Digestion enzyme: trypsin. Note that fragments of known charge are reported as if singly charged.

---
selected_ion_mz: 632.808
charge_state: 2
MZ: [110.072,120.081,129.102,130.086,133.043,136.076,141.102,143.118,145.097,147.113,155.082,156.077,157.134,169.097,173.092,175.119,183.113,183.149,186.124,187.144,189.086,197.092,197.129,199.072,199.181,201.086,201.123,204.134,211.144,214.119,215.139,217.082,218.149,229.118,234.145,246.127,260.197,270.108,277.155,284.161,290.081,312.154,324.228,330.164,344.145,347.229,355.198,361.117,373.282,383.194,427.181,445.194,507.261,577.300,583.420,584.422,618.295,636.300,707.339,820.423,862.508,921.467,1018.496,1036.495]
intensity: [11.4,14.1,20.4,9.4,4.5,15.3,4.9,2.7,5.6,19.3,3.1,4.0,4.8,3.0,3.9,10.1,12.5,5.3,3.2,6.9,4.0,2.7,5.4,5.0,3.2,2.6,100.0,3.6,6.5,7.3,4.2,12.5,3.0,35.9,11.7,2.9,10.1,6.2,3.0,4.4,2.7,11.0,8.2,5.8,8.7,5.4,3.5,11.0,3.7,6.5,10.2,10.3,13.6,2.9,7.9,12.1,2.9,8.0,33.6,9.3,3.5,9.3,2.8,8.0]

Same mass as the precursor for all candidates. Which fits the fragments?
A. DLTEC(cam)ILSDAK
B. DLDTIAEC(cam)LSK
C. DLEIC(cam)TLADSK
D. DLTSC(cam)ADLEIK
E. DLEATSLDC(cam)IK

Candidate B.

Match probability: 0.99
Ions assigned: 129.102 y1-H2O, 130.086 y1-NH3, 133.043 C(cam) immonium, 147.113 y1, 173.092 internal AE-CO, 187.144 internal TI-CO, 189.086 internal DT-CO, 197.129 internal TI-H2O, 199.072 internal DT-H2O, 201.086 internal AE, 201.123 a2, 215.139 internal TI, 217.082 internal DT, 229.118 b2, 234.145 y2, 290.081 internal EC(cam), 312.154 internal LDT-H2O, 330.164 internal LDT, 344.145 b3, 347.229 y3, 361.117 internal AEC(cam), 427.181 b4-H2O, 445.194 b4, 507.261 y4, 618.295 y5-H2O, 636.300 y5, 707.339 y6, 820.423 y7, 921.467 y8, 1018.496 y9-H2O, 1036.495 y9